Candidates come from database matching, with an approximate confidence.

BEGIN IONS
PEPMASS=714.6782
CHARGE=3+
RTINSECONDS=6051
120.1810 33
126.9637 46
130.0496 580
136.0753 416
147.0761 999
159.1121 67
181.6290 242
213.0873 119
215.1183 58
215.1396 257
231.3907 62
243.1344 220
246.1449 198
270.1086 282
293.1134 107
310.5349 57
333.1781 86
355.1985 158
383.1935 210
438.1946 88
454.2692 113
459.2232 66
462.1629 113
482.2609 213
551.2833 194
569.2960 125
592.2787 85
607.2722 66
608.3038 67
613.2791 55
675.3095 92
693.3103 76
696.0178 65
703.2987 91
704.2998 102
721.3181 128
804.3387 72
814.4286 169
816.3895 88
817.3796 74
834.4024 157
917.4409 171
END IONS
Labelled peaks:
m/z 147.0761: y(1)
m/z 246.1449: y(2)
m/z 333.1781: y(3)
m/z 814.4286: y(8)
m/z 243.1344: b(2)
m/z 607.2722: b(6)
m/z 721.3181: b(7)
m/z 834.4024: b(8)
m/z 130.0496: y(1)-NH3
m/z 703.2987: b(7)-H2O
m/z 704.2998: b(7)-NH3
m/z 816.3895: b(8)-H2O
m/z 817.3796: b(8)-NH3
m/z 917.4409: b(9)-H2O
m/z 215.1396: a(2)
m/z 213.0873: int(PD)
m/z 270.1086: int(PDG)
m/z 293.1134: int(YE)
m/z 383.1935: int(PDGL)
m/z 482.2609: int(PDGLV)
m/z 569.2960: int(PDGLVS)
m/z 136.0753: imm(Y)
What it could be:
- LESGGYNLTYETPDGLVSVQ: fairly confident
Monoisotopic mass: 2141.0164 Da | Mass error: -1.7 ppm | Explained intensity: 73% | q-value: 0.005 | Neutral mass: 2141.013 Da | Cleavage: one end was not made by the enzyme

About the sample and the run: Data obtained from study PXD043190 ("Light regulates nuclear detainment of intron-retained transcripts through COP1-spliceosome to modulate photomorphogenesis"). Organism of origin: Arabidopsis thaliana. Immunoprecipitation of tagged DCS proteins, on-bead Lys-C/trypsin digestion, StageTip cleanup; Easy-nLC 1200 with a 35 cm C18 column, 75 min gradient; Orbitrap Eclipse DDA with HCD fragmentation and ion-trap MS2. The sample: genotype: DCS2 overexpression (YFP tag); treatment: immunoprecipitation bait DCS2 (YFP tag). Digestion protease: trypsin. The experiment used HCD for fragmentation.